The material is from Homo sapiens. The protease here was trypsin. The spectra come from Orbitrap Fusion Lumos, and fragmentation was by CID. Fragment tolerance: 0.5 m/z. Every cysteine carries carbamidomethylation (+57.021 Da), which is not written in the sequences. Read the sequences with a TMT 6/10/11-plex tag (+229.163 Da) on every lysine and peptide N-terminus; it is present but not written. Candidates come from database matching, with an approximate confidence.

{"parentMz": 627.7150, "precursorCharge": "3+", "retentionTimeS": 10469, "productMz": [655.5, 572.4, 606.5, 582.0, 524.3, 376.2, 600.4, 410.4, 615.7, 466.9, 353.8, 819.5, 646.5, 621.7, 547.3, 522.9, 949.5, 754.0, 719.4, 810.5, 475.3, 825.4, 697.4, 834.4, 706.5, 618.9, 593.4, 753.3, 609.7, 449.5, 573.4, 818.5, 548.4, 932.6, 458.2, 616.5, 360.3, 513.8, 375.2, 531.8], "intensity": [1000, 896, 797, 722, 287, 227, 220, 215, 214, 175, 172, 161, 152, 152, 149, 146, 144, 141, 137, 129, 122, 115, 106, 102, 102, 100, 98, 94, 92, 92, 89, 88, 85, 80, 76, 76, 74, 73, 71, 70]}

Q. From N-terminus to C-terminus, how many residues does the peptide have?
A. 12 residues long.

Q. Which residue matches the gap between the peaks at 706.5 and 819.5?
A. gap=113.0; residue=leucine or isoleucine (L/I); residue mass=113.1

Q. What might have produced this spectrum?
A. LLHLLLDDM(ox)PVK
Confidence: 0.99

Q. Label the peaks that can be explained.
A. b4++ at 353.8 | y4++ at 360.3 | y1 at 376.2 | b5++ at 410.4 | y2 at 475.3 | y11+++ at 513.8 | y7-H2O++ at 522.9 | b7++ at 524.3 | y7++ at 531.8 | y3 at 572.4 | y3 isotope at 573.4 | b8++ at 582.0 | b3 at 593.4 | precursor-H2O+++ at 621.7 | b9-H2O++ at 646.5 | b9++ at 655.5 | b4 at 706.5 | y4 at 719.4 | b11++ at 753.3 | b5 at 819.5 | y5 at 834.4 | b6 at 932.6 | y6 at 949.5

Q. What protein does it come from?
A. Nuclear pore complex protein Nup205 (NUP205, Q92621), residues 1139 to 1150.

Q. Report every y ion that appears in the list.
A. y1, y2, y3, y4, y5, y6, y7 and y11.

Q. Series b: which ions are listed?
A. b3, b4, b5, b6, b7, b8, b9 and b11.